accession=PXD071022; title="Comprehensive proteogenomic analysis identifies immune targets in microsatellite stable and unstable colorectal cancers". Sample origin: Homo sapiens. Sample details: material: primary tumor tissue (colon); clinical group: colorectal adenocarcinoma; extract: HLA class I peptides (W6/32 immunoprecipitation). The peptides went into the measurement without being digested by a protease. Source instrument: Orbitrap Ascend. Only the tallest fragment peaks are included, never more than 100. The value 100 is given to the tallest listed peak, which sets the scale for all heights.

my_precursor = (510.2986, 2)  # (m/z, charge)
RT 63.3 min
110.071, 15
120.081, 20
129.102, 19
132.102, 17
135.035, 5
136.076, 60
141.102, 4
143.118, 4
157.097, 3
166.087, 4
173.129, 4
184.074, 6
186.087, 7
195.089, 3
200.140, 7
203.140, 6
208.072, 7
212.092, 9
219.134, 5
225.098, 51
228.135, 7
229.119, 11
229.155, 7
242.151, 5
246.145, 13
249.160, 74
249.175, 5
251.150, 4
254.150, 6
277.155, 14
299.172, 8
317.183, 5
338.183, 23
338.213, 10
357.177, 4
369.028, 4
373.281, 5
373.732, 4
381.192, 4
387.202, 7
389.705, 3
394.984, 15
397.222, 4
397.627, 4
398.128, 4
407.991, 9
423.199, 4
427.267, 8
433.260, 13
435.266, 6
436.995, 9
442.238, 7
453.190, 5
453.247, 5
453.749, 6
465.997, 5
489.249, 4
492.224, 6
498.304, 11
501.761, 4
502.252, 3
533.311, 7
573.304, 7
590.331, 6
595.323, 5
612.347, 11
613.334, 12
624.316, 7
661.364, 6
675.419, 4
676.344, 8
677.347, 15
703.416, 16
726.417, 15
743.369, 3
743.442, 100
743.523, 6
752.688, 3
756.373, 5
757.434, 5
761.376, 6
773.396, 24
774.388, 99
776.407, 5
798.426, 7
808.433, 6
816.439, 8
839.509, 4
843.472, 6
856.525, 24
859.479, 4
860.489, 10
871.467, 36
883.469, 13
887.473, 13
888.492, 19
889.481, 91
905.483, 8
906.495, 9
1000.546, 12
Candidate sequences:
#1 YLKQGIANL, 99%
Mods: none
Molecular formula: C47H78N12O13
Precursor mass error: +1.5 ppm
From protein: Nuclear factor interleukin-3-regulated protein (NFIL3, Q16649)
Protein positions: 432-440
Organism: Homo sapiens
Neutral mass: 1018.583 Da
Order not fixed by the main ion series: K3-Q4
Annotation: 743.442 = y7+; 249.160 = a2+; 136.076 = imm(Y); 871.467 = b8-NH3+; 856.525 = y8+; 888.492 = b8+; 132.102 = y1+; 703.416 = b6+; 726.417 = y7-NH3+; 277.155 = b2+; 246.145 = y2+; 229.119 = y2-NH3+; 299.172 = y3-H2O+; 427.267 = int. LKQG; 228.135 = y2-H2O+; 533.311 = b4+; 573.304 = b5-NH3+; 590.331 = b5+; 317.183 = y3+; 242.151 = int. GIA; 675.419 = a6+